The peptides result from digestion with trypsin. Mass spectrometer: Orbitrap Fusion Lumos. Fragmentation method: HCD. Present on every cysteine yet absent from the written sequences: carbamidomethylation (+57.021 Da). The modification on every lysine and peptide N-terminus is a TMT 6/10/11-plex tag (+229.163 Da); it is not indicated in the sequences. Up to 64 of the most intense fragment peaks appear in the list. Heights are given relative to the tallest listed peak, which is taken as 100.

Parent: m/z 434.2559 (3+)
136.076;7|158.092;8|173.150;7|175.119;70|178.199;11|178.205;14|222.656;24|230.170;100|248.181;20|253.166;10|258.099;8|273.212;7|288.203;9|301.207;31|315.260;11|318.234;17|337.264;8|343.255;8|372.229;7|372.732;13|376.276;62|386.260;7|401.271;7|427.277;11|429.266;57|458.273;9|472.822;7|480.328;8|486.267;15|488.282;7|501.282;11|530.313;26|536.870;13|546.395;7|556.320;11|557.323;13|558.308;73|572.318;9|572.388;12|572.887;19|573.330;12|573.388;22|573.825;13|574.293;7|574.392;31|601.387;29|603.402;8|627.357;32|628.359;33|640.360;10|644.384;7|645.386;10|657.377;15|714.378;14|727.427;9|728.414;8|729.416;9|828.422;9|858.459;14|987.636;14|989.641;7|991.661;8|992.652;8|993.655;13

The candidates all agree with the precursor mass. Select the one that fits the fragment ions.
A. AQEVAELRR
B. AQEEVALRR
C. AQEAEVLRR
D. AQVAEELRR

Choose A, AQEVAELRR.

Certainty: confident
Marked peaks: {"158.09": "y1-NH3", "175.12": "y1", "222.66": "y3++", "230.17": "whole tag", "273.21": "a1", "301.21": "b1", "372.23": "y6++", "401.27": "a2", "427.28": "y3-NH3", "429.27": "b2", "530.31": "a3", "556.32": "y4-NH3", "558.31": "b3", "627.36": "y5-NH3", "644.38": "y5", "657.38": "b4", "728.41": "b5"}